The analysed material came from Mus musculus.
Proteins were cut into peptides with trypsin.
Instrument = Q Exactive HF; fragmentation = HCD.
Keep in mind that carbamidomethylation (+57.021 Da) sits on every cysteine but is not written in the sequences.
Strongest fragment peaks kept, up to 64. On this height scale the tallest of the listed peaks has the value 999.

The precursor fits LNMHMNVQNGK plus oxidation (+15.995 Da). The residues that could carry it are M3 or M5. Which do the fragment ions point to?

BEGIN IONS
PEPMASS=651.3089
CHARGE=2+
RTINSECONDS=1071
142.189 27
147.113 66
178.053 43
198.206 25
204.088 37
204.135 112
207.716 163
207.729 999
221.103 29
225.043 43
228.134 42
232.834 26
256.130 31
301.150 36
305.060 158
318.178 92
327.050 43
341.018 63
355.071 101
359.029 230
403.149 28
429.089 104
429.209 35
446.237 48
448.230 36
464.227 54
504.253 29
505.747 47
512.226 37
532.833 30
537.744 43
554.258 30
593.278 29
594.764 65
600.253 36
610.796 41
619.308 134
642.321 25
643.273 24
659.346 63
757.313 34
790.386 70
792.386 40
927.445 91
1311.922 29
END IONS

The assignment to M3 agrees with y8(2+) at 464.227, y7 at 790.386 and y8 at 927.445, while the assignment to M5 does not. The site is M3, and the peptide is written LNM(+15.99)HMNVQNGK.

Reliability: secure
Ion assignments: 147.113 [y1]; 204.135 [y2]; 228.134 [b2]; 301.150 [y3-17]; 318.178 [y3]; 429.209 [y4-17]; 446.237 [y4]; 448.230 [b4-64]; 464.227 [y8(2+)]; 505.747 [y9-64(2+)]; 512.226 [b4]; 537.744 [y9(2+)]; 594.764 [y10(2+)]; 619.308 [prec-64(2+)]; 642.321 [y6-17]; 643.273 [b5]; 659.346 [y6]; 757.313 [b6]; 790.386 [y7]; 792.386 [b7-64]; 927.445 [y8]